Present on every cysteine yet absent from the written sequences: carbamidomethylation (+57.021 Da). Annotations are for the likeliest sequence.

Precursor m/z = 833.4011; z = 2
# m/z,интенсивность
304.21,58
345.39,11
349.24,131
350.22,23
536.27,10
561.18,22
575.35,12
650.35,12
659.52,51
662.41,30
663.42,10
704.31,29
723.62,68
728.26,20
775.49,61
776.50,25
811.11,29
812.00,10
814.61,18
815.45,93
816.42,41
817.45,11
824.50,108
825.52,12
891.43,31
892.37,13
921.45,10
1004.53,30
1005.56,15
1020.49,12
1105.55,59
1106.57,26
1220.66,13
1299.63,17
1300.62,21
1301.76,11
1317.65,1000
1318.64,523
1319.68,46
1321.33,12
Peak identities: 891.43 (y8), 1004.53 (y9 +L), 662.41 (b6), 775.49 (b7 +L), 824.50 (prec-H2O++), 663.42 (b6 isotope), 892.37 (y8 isotope), 1005.56 (y9 isotope)
First choice: NETETSLSSNSELVR
Match probability: 90%
Modifications: none | Chemical formula: C66H112N20O30 | Error: +1.4 ppm | Share of listed intensity explained: 11% | Bonds covered: 2 of 14 | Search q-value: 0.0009 | Precursor neutral mass: 1664.788 Da | Order not fixed by the main ion series: N1-S6, S8-R15

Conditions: The sample was sourced from Magallana gigas. Sample conditions: material: gill mitochondria; extract: phosphoprotein-enriched mitochondrial proteins. Peptides were produced with trypsin as the protease. Fragmentation: CID. Low-resolution MS/MS; allow 0.5 m/z on fragment masses.